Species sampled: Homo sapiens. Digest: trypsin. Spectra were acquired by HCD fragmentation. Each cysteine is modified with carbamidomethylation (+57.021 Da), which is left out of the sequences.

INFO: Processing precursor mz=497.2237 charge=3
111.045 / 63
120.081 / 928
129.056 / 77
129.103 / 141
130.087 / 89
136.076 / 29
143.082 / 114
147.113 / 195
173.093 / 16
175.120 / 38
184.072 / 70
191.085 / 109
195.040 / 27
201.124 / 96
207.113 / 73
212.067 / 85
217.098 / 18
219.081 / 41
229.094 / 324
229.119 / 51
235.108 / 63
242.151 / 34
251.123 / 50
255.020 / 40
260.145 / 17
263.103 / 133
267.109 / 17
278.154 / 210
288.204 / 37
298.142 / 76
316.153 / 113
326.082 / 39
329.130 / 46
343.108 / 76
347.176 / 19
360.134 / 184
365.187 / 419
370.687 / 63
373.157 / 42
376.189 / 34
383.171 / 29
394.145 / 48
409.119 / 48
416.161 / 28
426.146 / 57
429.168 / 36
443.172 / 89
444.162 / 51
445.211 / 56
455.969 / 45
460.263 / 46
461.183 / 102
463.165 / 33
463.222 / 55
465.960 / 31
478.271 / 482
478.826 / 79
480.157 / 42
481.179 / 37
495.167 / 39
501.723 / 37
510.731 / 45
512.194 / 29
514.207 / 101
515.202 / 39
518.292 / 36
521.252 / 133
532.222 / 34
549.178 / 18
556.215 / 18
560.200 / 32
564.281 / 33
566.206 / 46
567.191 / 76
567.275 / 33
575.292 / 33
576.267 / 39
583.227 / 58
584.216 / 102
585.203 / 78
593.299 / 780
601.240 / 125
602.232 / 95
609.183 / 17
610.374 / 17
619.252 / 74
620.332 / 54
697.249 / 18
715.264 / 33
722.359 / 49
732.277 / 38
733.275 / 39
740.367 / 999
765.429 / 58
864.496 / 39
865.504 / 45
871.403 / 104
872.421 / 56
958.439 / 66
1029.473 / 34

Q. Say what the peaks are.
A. y1 (147.113) | y2 (278.154) | y3 (365.187) | y4 (478.271) | y5 (593.299) | y6 (740.367) | y6^2 (370.687) | y7 (871.403) | y8 (958.439) | y9 (1029.473) | b2 (229.094) | b3 (360.134) | b4 (461.183) | b5 (532.222) | b6 (619.252) | y1-H2O (129.103) | y1-NH3 (130.087) | y2-H2O (260.145) | y3-H2O (347.176) | y4-H2O (460.263) | y5-H2O (575.292) | y5-NH3 (576.267) | y6-H2O (722.359) | b2-NH3 (212.067) | b3-NH3 (343.108) | b4-H2O (443.172) | b5-H2O (514.207) | b6-H2O (601.240) | b6-NH3 (602.232) | b7-H2O (732.277) | int(TA) (173.093) | int(SM-CO) (191.085) | int(LS) (201.124) | int(SM) (219.081) | int(DL) (229.119) | int(FD-CO) (235.108) | int(FD) (263.103) | int(DLS-H2O) (298.142) | int(DLS) (316.153) | int(FDL) (376.189) | int(MFD) (394.145) | int(FDLS) (463.222) | int(SMFD) (481.179) | imm(F) (120.081)

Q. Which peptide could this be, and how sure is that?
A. NNMTASMFDLSMK (99%)

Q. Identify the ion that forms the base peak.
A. m/z 740.367 represents y6, namely the last 6 residues (FDLSMK), charge 1+.

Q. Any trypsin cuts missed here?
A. Count: 0.